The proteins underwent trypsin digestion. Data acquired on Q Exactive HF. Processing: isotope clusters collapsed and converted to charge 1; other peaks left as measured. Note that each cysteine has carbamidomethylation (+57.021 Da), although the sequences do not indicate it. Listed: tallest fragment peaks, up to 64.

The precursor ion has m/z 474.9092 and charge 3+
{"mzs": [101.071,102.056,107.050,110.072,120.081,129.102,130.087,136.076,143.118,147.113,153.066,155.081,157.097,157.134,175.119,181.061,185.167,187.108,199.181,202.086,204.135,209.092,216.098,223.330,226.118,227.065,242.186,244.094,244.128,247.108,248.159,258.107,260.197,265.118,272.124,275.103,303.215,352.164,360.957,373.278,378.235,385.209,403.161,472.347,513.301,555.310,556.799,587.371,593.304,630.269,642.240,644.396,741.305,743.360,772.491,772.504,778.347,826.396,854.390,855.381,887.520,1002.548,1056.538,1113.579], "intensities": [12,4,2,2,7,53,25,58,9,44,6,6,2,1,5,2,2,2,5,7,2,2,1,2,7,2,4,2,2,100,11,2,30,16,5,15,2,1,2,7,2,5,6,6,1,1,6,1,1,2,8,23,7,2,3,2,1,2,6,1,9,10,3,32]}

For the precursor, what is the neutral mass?
It comes to 1421.706 Da, via (m/z − 1.00728) × 3.

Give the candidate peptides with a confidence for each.
EYQDDKGDVILK
Probability correct: 99%

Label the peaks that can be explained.
* 101.071 = imm. Q
* 102.056 = a1
* 129.102 = y1-18
* 130.087 = y1-17
* 136.076 = imm. Y
* 147.113 = y1
* 216.098 = int. QD-28
* 242.186 = y2-18
* 244.094 = int. QD
* 244.128 = int. DK
* 260.197 = y2
* 265.118 = a2
* 272.124 = int. GDV
* 275.103 = b2-18
* 373.278 = y3
* 378.235 = y7-17(2+)
* 385.209 = int. GDVI
* 403.161 = b3-18
* 472.347 = y4
* 556.799 = y10-18(2+)
* 587.371 = y5
* 644.396 = y6
* 772.491 = y7
* 887.520 = y8
* 1002.548 = y9
* 1113.579 = y10-17

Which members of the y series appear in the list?
y1, y2, y3, y4, y5, y6, y7, y8 and y9.

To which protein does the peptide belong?
Eukaryotic translation initiation factor 1A (BJF96_g3786, A0A2J8CMQ3), residues 83 to 94.